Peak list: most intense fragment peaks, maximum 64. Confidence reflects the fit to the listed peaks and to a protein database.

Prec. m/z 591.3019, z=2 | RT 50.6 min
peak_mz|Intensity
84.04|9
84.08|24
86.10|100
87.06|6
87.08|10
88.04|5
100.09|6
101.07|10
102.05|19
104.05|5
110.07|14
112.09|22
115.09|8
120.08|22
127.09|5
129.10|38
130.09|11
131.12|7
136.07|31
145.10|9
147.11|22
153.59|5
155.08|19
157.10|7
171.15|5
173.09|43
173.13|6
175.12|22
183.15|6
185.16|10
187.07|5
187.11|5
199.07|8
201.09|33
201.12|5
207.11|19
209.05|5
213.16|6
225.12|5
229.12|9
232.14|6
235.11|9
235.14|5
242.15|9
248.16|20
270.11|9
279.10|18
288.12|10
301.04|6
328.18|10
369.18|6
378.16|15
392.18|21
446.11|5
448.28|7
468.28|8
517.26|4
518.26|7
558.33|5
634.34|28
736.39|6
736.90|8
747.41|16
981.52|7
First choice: AESFLGESITK (99%)
Molecular formula: C52H84N12O19 | Calculated mass: 1180.5976 Da | Mass error: -7.0 ppm | Explained intensity: 49% | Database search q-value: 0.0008
Peak annotations: 84.04 = immonium E-H2O, 84.08 = immonium K-NH3, 86.10 = immonium L/I, 102.05 = immonium E, 120.08 = immonium F, 129.10 = y1-H2O+, 130.09 = y1-NH3+, 147.11 = y1+, 173.09 = a2+, 201.09 = b2+, 248.16 = y2+, 270.11 = b3-H2O+, 288.12 = b3+, 448.28 = y4+, 634.34 = y6+, 747.41 = y7+, 981.52 = y9+

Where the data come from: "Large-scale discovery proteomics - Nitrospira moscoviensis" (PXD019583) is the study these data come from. Taxonomy: Nitrospira moscoviensis. Sample details: run type: fraction series; strain: M-1; genome: NZ_CP011801.1; material: cells; medium: NOB mineral salts medium with nitrite; setting: membrane bioreactor, steady state; extract: soluble protein fraction, high pH reversed-phase fractionated; fraction: high pH fraction 3. Proteins were digested with trypsin. Measured on Q Exactive.